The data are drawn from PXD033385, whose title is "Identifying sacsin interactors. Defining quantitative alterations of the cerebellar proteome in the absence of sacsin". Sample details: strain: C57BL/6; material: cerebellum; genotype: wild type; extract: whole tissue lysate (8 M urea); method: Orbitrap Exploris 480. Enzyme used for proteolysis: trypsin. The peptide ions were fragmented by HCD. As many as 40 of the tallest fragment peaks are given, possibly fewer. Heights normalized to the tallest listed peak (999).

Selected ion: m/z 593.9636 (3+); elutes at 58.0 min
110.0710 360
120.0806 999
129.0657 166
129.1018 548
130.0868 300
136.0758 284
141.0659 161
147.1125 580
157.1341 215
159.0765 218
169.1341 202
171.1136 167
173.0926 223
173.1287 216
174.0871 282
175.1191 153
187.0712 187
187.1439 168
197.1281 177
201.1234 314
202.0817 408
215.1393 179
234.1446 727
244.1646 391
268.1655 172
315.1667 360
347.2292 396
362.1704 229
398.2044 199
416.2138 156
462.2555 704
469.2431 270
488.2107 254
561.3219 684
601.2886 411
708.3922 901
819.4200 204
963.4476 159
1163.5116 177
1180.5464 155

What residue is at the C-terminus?
Lysine, K.

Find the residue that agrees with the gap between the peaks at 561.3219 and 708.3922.
With a residue mass of 147.0684, phenylalanine (F) matches the gap of 147.0703.

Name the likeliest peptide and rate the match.
NSLTALDDNQFVDISK
How sure: 99%
Close rivals: none close

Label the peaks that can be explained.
{"120.0806": "Imm-F", "129.1018": "y1-18", "130.0868": "y1-17", "147.1125": "y1", "173.0926": "internal TA", "173.1287": "internal SL-28", "174.0871": "a2", "187.1439": "internal LT-28", "197.1281": "internal LT-18", "201.1234": "internal SL", "202.0817": "b2", "215.1393": "internal LT", "234.1446": "y2", "315.1667": "b3", "347.2292": "y3", "362.1704": "internal FVD", "398.2044": "b4-18", "416.2138": "b4", "462.2555": "y4", "469.2431": "b5-18", "561.3219": "y5", "708.3922": "y6", "819.4200": "y7-17", "1163.5116": "y10-17", "1180.5464": "y10"}

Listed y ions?
y1, y2, y3, y4, y5, y6 and y10.

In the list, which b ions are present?
b2, b3 and b4.

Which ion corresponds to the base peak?
The identity of the m/z 120.0806 peak is Imm-F: the immonium ion of phenylalanine.